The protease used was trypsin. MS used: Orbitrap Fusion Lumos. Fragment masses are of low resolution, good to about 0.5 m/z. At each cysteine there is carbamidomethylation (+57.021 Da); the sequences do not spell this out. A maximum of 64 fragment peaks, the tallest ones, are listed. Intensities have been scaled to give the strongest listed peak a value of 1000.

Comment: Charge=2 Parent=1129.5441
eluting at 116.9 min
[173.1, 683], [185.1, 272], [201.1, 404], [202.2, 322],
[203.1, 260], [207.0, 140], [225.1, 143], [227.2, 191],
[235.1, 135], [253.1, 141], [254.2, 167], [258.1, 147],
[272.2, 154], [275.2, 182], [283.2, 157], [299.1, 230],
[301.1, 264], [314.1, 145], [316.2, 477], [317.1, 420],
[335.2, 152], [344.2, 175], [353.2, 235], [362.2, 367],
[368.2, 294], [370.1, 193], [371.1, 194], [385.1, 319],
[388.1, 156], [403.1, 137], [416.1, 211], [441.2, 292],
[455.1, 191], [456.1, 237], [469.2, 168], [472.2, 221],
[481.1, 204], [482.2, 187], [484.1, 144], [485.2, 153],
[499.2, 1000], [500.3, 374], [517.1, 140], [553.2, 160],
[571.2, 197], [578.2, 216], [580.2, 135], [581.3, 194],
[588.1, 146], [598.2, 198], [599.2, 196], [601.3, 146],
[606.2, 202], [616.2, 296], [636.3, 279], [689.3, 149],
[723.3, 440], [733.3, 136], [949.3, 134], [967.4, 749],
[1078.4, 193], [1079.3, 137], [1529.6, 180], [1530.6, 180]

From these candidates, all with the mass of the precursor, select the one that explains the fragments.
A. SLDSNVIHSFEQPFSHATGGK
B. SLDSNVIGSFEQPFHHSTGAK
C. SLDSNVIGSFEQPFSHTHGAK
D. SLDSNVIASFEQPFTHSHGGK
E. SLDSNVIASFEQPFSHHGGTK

SLDSNVIASFEQPFSHHGGTK, candidate E. b and y ions with a match: 9 for A, 7 for B, 7 for C, 9 for D and 12 for E.

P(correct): 0.99
Fragment annotation: [(499.2, "y(5)"), (967.4, "y(9)"), (173.1, "a(2)"), (316.2, "b(3)"), (723.3, "y(7)"), (201.1, "b(2)"), (500.3, "y(5) iso1"), (362.2, "y(4)"), (385.1, "b(4)-H2O"), (616.2, "b(6)"), (636.3, "y(6)"), (481.1, "y(5)-H2O"), (598.2, "b(6)-H2O"), (1529.6, "y(14)"), (1530.6, "y(14) iso1"), (344.2, "y(4)-H2O"), (517.1, "b(5)"), (403.1, "b(4)")]